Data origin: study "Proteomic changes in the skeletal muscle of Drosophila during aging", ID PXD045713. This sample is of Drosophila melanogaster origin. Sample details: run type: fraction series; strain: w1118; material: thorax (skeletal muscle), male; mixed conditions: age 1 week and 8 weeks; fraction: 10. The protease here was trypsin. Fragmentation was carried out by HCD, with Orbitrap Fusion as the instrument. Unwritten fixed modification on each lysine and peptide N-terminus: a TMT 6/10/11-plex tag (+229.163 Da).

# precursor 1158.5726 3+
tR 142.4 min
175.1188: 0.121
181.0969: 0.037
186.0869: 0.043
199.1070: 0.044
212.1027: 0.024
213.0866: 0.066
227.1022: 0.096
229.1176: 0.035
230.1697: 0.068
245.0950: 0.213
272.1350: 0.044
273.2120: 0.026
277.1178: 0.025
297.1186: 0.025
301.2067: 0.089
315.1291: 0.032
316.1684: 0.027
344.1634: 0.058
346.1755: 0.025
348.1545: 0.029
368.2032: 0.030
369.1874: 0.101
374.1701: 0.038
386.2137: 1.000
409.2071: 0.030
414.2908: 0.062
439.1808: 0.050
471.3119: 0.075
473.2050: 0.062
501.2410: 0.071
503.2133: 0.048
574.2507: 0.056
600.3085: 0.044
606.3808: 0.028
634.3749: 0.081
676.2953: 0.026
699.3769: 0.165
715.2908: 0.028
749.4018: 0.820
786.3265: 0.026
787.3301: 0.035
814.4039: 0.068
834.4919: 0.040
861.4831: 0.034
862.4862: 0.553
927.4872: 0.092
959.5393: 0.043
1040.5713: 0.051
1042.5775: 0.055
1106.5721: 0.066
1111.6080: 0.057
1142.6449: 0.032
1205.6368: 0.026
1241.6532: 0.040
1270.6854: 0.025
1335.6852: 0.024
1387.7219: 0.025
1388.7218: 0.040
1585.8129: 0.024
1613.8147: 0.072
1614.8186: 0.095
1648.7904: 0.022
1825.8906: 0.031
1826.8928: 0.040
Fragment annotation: {"y1": 175.1188, "y3": 386.2137, "y4": 501.2410, "y5": 600.3085, "y6": 699.3769, "y7": 814.4039, "y8": 927.4872, "y9": 1040.5713, "y10": 1111.6080, "y12": 1387.7219, "y14": 1613.8147, "y16": 1825.8906, "b1": 301.2067, "b2": 414.2908, "b3": 471.3119, "b4": 634.3749, "b5": 749.4018, "b6": 862.4862, "b7": 959.5393, "b8": 1106.5721, "b9": 1205.6368, "y2-17": 272.1350, "y3-18": 368.2032, "y3-17": 369.1874, "b8-64": 1042.5775, "b10-64": 1270.6854, "a1": 273.2120, "a4": 606.3808, "a6": 834.4919, "internal GQ": 186.0869, "internal PE-28": 199.1070, "internal PN": 212.1027, "internal PD": 213.0866, "internal PE": 227.1022, "internal DL": 229.1176, "internal PM[Oxidation]": 245.0950, "internal EF": 277.1178, "internal EGQ-18": 297.1186, "internal EGQ": 315.1291, "internal PM[Oxidation]V": 344.1634, "internal FEA": 348.1545, "internal PEF": 374.1701, "internal PDPE": 439.1808, "internal DLPM[Oxidation]": 473.2050, "internal PEFE": 503.2133, "internal PEFEA": 574.2507, "internal PDPEFE": 715.2908, "whole tag": 230.1697, "y12 13C": 1388.7218, "y14 13C": 1614.8186, "y16 13C": 1826.8928}
Top hit: ALGYDLPM[Oxidation]VEEGQPDPEFEAILDVVDPNR (high)
PTMs: oxidation on M8; Share of listed intensity explained: 93%; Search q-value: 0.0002; Source protein: Spectrin alpha chain (alpha-Spec, P13395); Observed mass: 3472.696 Da; Stretches of unproven order: E10-Q13, P14-D15, P16-E17, F18-E19, P27-N28